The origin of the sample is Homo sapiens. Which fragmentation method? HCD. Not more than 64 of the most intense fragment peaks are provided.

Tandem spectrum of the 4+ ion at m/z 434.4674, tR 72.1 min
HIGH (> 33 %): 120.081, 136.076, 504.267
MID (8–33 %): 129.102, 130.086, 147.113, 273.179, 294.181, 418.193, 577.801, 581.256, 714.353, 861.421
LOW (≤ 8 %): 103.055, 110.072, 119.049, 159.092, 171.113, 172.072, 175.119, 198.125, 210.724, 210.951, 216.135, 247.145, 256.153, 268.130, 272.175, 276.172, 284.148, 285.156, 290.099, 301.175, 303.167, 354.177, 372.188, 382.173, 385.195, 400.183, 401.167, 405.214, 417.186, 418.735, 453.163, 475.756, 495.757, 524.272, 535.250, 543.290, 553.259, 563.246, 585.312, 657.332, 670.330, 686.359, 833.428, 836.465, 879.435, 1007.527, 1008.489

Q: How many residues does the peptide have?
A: The peptide is 15 residues long.

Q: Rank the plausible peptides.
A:
* KSSDYFGNGRVTEFK, probability 99%

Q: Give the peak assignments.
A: 120.081 is imm(F); 129.102 is y1-H2O; 130.086 is y1-NH3; 136.076 is imm(Y); 147.113 is y1; 172.072 is GN internal; 198.125 is b2-H2O; 216.135 is b2; 276.172 is y2-H2O; 285.156 is b3-H2O; 290.099 is SSD internal; 294.181 is y2; 303.167 is b3; 385.195 is GNGR internal; 400.183 is b4-H2O; 401.167 is b4-NH3; 405.214 is y3-H2O; 418.193 is b4; 418.735 is y7 2+; 453.163 is SSDY internal; 475.756 is y8 2+; 495.757 is y9-NH3 2+; 504.267 is y9 2+; 524.272 is y4; 553.259 is a5; 563.246 is b5-H2O; 577.801 is y10 2+; 581.256 is b5; 836.465 is y7; 1007.527 is y9

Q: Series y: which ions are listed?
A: y1, y2, y4, y7, y8, y9 and y10.

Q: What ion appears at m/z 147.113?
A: The m/z 147.113 peak is y1, meaning the last residue (K), charge 1+.

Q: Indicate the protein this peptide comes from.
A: Pancreatic alpha-amylase (AMY2A, P04746), residues 258 to 272; number of other genes with the same peptide: 4.